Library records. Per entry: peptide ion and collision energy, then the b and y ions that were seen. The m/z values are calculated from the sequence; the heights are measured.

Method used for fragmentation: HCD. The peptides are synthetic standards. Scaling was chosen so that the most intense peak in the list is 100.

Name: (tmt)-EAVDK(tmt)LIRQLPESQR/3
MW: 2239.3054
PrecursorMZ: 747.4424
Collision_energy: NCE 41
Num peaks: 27
175.119 100 y1+
303.178 11 y2+
359.213 46 b1+
390.210 66 y3+
430.250 33 b2+
501.305 21 b5++
519.252 3 y4+
529.318 17 b3+
557.847 22 b6++
563.820 3 y9++
614.389 15 b7++
616.305 36 y5+
620.362 3 y10++
644.345 61 b4+
692.440 12 b8++
729.389 15 y6+
756.469 10 b9++
798.991 54 y11++
813.011 8 b10++
856.504 4 y12++
857.448 16 y7+
906.039 3 y13++
926.059 8 b12++
941.557 9 y14++
969.575 5 b13++
1001.603 3 b5+
1033.604 23 b14++

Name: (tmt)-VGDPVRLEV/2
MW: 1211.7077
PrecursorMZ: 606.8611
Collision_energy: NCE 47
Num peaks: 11
118.086 2 y1+
329.239 12 b1+
386.260 13 b2+
427.258 4 b6++
501.287 100 b3+
516.314 5 y4+
598.340 14 b4+
615.382 1 y5+
697.408 5 b5+
712.435 56 y6+
884.484 1 y8+

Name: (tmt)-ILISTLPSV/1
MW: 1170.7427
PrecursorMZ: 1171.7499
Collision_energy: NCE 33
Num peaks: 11
205.118 1 y2+
302.171 16 y3+
343.254 50 b1+
415.255 5 y4+
456.338 86 b2+
569.422 74 b3+
656.454 57 b4+
757.502 100 b5+
870.586 64 b6+
967.639 2 b7+
1054.671 3 b8+

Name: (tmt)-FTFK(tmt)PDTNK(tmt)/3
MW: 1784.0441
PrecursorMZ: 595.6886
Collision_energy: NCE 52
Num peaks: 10
376.276 41 y1+
377.239 100 b1+
478.286 69 b2+
490.319 20 y2+
491.810 3 b4++
591.366 39 y3+
597.850 2 b6++
625.355 17 b3+
706.393 7 y4+
803.446 25 y5+

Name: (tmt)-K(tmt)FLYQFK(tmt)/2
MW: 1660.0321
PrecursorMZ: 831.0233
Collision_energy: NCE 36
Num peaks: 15
376.276 92 y1+
505.826 9 b4++
523.344 67 y2+
569.855 24 b5++
587.428 100 b1+
643.389 6 b6++
651.403 47 y3+
734.497 56 b2+
814.466 60 y4+
847.581 65 b3+
927.550 41 y5+
1010.644 58 b4+
1074.619 83 y6+
1138.703 71 b5+
1285.771 34 b6+

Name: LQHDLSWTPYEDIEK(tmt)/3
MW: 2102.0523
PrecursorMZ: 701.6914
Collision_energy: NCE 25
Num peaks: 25
242.150 2 b2+
309.705 4 y3++
376.276 39 y1+
379.209 2 b3+
491.243 2 b8++
494.236 5 b4+
505.318 100 y2+
539.769 5 b9++
561.798 64 y7++
607.320 9 b5+
612.321 11 y8++
618.402 24 y3+
621.301 2 b10++
694.352 8 b6+
733.429 41 y4+
743.336 8 b12++
799.878 2 b13++
862.472 29 y5+
880.431 13 b7+
931.462 2 y13++
981.479 42 b8+
1025.535 8 y6+
1122.588 17 y7+
1241.595 3 b10+
1485.664 6 b12+

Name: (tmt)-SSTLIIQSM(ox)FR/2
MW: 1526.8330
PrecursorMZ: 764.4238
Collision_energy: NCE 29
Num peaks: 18
175.119 42 y1+
317.202 42 b1+
322.187 16 y2+
404.234 21 b2+
469.223 3 y3+
505.282 32 b3+
556.255 7 y4+
618.366 58 b4+
684.313 12 y5+
731.450 100 b5+
797.397 17 y6+
844.534 46 b6+
910.482 13 y7+
972.593 22 b7+
1023.566 6 y8+
1059.625 9 b8+
1124.613 7 y9+
1211.645 7 y10+

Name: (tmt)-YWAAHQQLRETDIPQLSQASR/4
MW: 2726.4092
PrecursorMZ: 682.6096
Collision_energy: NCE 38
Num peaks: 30
175.119 7 y1+
262.151 3 y2+
333.188 8 y3+
393.234 8 b1+
429.727 5 b5++
443.741 15 y8++
461.247 8 y4+
493.756 5 b6++
538.625 2 y14+++
548.279 41 y5+
557.785 4 b7++
576.960 57 b12+++
579.313 6 b2+
614.327 2 b8++
614.655 3 b13+++
647.006 2 b14+++
650.350 12 b3+
661.363 34 y6+
692.378 2 b9++
721.387 19 b4+
756.899 1 b10++
789.421 16 y7+
807.434 3 y14++
858.446 3 b5+
864.936 100 b12++
886.474 20 y8+
921.478 15 b13++
935.492 4 y16++
999.558 3 y9+
1034.034 4 b15++

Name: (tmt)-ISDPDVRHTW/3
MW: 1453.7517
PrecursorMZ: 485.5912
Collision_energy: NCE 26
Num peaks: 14
205.097 9 y1+
306.145 10 y2+
343.254 3 b1+
349.690 30 y5++
430.286 2 b2+
455.730 61 y7++
506.785 7 b7++
545.313 100 b3+
575.314 17 b8++
599.305 4 y4+
625.838 9 b9++
698.373 6 y5+
757.393 40 b5+
813.400 7 y6+